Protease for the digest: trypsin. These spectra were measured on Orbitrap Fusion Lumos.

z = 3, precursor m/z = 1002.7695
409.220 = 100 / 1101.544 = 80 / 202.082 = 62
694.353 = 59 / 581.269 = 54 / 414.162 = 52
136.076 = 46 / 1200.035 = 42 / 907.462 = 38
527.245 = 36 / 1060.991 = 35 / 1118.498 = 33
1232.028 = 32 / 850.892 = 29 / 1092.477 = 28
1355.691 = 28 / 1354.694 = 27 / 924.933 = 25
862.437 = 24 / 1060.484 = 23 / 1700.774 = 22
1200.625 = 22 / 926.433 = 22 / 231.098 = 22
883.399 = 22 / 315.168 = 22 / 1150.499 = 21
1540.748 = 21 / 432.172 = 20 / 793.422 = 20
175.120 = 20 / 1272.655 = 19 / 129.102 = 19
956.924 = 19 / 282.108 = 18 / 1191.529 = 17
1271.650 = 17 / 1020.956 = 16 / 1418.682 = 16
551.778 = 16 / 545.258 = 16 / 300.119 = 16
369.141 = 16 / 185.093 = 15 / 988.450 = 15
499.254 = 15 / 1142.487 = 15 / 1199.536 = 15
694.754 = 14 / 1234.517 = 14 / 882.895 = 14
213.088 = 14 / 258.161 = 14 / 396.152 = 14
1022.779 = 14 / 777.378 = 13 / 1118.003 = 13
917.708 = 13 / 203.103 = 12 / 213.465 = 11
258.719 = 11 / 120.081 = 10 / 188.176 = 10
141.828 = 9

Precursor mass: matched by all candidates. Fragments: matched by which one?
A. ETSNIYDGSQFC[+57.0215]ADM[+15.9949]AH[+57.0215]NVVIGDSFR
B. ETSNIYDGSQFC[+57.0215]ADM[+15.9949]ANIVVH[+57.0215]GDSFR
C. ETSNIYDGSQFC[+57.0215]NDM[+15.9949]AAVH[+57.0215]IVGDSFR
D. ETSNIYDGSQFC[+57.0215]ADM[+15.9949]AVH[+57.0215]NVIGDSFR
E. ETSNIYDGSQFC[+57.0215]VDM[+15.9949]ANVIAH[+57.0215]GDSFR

Answer: D, ETSNIYDGSQFC[+57.0215]ADM[+15.9949]AVH[+57.0215]NVIGDSFR.

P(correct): 90%
Peaks accounted for: 175.120 y1 | 409.220 y3 | 581.269 y5 | 694.353 y6 | 793.422 y7 | 907.462 y8 | 1101.544 y9 | 1200.625 y10 | 1271.650 y11 | 1418.682 y12 | 882.895 y15(2+) | 1092.477 y19(2+) | 231.098 b2 | 432.172 b4 | 545.258 b5 | 1354.694 y12-64 | 1540.748 y14-64 | 1700.774 y15-64 | 850.892 y15-64(2+) | 1060.484 y19-64(2+) | 213.088 b2-18 | 300.119 b3-18 | 414.162 b4-18 | 527.245 b5-18 | 203.103 a2 | 202.082 int. SN | 315.168 int. SNI | 120.081 F immonium | 136.076 Y immonium | 883.399 y15(2+) iso1 | 1060.991 y19-64(2+) iso1 | 1272.655 y11 iso1 | 1355.691 y12-64 iso1